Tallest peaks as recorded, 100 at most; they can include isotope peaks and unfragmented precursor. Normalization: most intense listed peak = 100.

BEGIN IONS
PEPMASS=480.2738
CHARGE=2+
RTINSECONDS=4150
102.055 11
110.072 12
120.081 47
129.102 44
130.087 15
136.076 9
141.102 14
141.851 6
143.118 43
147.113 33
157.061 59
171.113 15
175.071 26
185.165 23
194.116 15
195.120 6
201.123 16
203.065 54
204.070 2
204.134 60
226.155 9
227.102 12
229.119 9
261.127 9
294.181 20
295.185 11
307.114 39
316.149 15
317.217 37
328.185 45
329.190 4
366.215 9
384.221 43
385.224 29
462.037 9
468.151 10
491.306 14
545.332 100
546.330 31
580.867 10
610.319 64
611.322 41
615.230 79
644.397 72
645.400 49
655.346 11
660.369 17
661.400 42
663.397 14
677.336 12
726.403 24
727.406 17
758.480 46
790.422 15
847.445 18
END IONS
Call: SDLVDLIGK (prob. 99%)
PTMs: none; Calculated monoisotopic mass: 958.5335 Da; Intensity explained: 39%; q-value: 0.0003; Source protein: Male fertility factor kl3 (kl-3, A8Y5B7); Protein positions: 139-147
Fragment annotation:
| m/z | ion |
|---|---|
| 129.102 | y(1)-H2O |
| 130.087 | y(1)-NH3 |
| 147.113 | y(1) |
| 175.071 | a(2) |
| 203.065 | b(2) |
| 204.070 | b(2) isotope |
| 204.134 | y(2) |
| 316.149 | b(3) |
| 317.217 | y(3) |
| 328.185 | int DLV |
| 329.190 | int DLV isotope |
| 545.332 | y(5) |
| 546.330 | y(5) isotope |
| 644.397 | y(6) |
| 645.400 | y(6) isotope |

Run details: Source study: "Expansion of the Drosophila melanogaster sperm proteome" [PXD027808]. organism=Drosophila melanogaster. Protease: trypsin. Instrument = Q Exactive.